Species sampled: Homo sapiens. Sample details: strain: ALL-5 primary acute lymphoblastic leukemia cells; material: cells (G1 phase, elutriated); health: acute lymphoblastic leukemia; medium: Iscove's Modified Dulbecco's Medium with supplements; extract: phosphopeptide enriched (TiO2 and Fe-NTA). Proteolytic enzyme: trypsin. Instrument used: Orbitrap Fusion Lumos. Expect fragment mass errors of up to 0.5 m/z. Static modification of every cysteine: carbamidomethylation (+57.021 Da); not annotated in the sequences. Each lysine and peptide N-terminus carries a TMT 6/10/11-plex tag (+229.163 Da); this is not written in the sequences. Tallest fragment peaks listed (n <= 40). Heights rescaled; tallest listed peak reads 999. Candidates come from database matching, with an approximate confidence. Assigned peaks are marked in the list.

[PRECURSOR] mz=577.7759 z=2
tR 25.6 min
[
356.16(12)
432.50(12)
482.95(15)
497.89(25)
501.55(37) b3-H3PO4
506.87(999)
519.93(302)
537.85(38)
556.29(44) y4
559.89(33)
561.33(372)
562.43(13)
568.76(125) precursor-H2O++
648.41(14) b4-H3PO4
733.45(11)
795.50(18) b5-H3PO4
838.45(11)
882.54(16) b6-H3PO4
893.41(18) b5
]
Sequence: TTS(+79.97)FFSR
Confidence in the match: moderate, 80%
Other candidates: none found